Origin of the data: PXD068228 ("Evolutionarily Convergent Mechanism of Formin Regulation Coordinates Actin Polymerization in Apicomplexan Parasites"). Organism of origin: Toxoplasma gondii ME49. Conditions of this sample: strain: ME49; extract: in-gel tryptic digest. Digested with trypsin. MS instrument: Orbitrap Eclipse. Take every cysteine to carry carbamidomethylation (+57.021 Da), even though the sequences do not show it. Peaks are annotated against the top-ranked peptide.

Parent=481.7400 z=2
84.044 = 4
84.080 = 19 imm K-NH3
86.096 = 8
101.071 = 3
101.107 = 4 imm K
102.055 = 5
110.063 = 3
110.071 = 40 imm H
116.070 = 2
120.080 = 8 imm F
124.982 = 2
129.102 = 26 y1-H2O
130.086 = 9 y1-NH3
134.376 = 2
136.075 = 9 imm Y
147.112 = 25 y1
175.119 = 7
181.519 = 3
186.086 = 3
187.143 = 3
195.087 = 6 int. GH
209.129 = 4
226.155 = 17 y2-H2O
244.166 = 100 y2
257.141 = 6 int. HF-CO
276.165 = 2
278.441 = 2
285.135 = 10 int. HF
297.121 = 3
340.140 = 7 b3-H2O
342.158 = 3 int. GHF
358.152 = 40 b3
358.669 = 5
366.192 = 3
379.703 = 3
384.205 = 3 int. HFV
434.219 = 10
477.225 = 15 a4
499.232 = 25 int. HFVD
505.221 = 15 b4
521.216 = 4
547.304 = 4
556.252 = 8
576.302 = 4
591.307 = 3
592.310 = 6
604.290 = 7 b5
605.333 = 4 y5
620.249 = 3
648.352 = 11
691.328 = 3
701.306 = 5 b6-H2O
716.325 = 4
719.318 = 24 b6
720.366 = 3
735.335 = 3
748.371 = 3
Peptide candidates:
- YGHFVDPK (0.99)
Mods: none
Share of listed intensity explained: 76%
Bond coverage: 5 of 7
Organism: Toxoplasma gondii
Observed mass: 961.465 Da
Order not shown by the fragments: Y1-H3